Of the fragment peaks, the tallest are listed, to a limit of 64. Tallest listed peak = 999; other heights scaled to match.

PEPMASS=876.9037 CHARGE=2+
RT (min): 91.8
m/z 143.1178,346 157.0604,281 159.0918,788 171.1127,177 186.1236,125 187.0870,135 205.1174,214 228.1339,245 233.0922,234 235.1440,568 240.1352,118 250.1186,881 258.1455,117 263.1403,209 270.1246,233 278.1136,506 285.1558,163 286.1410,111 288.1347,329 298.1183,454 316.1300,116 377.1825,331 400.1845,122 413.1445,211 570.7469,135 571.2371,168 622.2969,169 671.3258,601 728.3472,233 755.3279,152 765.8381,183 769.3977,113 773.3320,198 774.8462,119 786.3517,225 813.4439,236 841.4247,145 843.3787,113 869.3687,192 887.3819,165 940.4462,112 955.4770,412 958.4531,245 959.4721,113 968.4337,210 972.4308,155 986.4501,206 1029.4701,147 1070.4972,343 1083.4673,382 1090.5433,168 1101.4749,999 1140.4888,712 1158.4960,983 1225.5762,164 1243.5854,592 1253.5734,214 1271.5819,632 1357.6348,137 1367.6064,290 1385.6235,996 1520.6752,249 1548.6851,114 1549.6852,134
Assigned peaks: 205.1174 (y2 +VS); 316.1300 (b2 +EW); 773.3320 (b5 +DWR); 887.3819 (b6 +N); 986.4501 (b7 +V); 1101.4749 (b8 +D); 1158.4960 (b9 +G); 1271.5819 (b10 +I); 1385.6235 (b11 +N); 1548.6851 (b12 +Y); 774.8462 (b12++); 298.1183 (b2-H2O); 413.1445 (b3-H2O); 755.3279 (b5-H2O); 869.3687 (b6-H2O); 968.4337 (b7-H2O); 1083.4673 (b8-H2O); 1140.4888 (b9-H2O); 570.7469 (b9-H2O++); 571.2371 (b9-NH3++); 1253.5734 (b10-H2O); 1367.6064 (b11-H2O); 765.8381 (b12-H2O++); 288.1347 (a2); 958.4531 (a7); 1243.5854 (a10); 1357.6348 (a11); 143.1178 (int GI-CO); 171.1127 (int GI); 228.1339 (int IN); 235.1440 (int YV-CO); 250.1186 (int NY-CO); 263.1403 (int YV); 278.1136 (int NY); 285.1558 (int GIN); 286.1410 (int DGI); 377.1825 (int NYV); 400.1845 (int DGIN); 159.0918 (W immonium); 1549.6852 (b12 isotope)
Leading candidate: EWDWRNVDGINYVS (confidence 99%)
Mods: none
Calculated monoisotopic mass: 1751.7903 Da
Error: +1.4 ppm
Bonds covered: 9 of 13
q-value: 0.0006
Protein: Cathepsin Z (CTSZ, A0A9L0SA27)
Position in protein: 64-77
Measured neutral mass: 1751.793 Da
Peptide ends: one end was not made by the enzyme
Residues whose order the peaks leave open: E1-W2, D3-R5, V13-S14

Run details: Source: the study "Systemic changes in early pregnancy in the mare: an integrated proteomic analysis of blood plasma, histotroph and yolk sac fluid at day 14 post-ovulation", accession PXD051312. Species of origin: Equus caballus. The proteins had been digested by trypsin. These are HCD spectra.